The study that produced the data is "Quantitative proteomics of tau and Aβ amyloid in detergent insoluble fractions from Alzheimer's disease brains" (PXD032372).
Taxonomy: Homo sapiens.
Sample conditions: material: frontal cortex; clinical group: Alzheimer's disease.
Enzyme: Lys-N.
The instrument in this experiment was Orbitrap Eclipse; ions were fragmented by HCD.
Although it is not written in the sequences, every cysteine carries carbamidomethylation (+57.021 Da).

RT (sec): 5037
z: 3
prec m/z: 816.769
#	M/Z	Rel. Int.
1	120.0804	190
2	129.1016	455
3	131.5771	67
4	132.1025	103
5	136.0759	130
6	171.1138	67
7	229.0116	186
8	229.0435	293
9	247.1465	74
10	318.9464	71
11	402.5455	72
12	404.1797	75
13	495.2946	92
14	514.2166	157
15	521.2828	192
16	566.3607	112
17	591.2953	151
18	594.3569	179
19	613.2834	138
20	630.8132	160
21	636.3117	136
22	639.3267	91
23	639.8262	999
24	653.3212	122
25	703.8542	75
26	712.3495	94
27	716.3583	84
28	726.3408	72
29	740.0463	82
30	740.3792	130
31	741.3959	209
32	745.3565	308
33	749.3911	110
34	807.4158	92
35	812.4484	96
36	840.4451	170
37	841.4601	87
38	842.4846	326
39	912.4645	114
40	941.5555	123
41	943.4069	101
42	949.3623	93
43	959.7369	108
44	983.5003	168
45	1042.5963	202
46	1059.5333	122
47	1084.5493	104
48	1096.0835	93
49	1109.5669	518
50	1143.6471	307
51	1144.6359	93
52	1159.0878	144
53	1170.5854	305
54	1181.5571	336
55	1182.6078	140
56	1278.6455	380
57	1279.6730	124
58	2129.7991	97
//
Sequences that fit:
1. KDDSWLKGEFVTTVQQRGAAVI 90%
Modified residues: none
Elemental formula: C109H174N30O34
Calculated mass: 2447.2809 Da
Share of listed intensity explained: 26%
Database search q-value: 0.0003
Organism: Homo sapiens
Neutral mass: 2447.285 Da
Residues the ladder does not order: K1-L6, K7-V11, Q15-A20
Fragment annotation:
immonium F 120.0804
y1+ 132.1025
b11++ 653.3212
b12++ 703.8542
b6+ 745.3565
y8+ 842.4846
b8-H2O+ 912.4645
y9+ 941.5555
y10+ 1042.5963
b20++ 1109.5669
y11+ 1143.6471
b21++ 1159.0878
Probable second peptide in the scan: KVPADTEVVCAPPTAYIDFARQ (3+, m/z 816.74): y4+ 521.2828, y5+ 636.3117, y6+ 749.3911, b8+ 840.4451, y8+ 983.5003, y9+ 1084.5493, b11+ 1170.5854, y11+ 1278.6455